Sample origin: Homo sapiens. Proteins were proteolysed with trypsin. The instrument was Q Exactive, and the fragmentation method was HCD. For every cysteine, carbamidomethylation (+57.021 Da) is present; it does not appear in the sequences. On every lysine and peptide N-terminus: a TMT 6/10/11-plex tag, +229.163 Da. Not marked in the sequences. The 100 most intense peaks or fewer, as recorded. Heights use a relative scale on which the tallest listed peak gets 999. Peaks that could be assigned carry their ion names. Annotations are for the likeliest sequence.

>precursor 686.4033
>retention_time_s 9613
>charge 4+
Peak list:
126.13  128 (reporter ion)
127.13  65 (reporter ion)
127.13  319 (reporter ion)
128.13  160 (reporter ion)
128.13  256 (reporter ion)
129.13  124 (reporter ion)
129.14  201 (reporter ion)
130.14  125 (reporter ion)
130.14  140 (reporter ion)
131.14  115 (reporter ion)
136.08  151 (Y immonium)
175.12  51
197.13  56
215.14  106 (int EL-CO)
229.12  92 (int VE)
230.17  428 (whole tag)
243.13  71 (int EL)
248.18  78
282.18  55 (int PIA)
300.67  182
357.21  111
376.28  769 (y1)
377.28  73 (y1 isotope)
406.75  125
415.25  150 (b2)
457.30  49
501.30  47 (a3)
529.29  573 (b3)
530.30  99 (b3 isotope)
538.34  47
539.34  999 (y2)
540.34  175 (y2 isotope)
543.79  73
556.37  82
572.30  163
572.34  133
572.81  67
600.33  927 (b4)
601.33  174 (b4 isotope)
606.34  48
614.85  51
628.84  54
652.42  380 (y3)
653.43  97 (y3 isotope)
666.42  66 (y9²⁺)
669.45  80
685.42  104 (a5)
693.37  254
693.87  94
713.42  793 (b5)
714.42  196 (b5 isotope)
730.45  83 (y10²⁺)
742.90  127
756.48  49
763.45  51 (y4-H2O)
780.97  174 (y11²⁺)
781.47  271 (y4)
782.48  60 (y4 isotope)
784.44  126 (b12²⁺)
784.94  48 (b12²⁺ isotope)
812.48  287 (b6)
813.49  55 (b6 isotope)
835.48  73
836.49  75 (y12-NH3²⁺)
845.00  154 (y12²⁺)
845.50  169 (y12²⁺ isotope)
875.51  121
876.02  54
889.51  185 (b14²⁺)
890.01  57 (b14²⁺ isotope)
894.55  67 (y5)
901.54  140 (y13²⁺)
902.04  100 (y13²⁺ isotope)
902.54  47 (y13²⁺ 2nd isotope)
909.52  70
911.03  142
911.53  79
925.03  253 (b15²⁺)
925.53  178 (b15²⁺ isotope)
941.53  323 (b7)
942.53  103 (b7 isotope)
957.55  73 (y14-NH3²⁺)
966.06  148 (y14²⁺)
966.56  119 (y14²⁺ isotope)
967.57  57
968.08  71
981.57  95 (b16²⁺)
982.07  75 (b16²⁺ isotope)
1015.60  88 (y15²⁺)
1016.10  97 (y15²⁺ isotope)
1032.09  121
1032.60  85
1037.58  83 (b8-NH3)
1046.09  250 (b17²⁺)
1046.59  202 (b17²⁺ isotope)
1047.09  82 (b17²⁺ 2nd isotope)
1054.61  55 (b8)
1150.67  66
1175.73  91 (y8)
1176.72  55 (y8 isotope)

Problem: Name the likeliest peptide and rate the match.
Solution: GQNALVELQTQRPIALELYK
Match confidence: 99%

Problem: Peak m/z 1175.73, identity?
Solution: m/z 1175.73: y8, the last 8 residues (PIALELYK), charge 1+.

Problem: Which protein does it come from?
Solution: HBS1-like protein (HBS1L, Q9Y450), residues 638 to 657.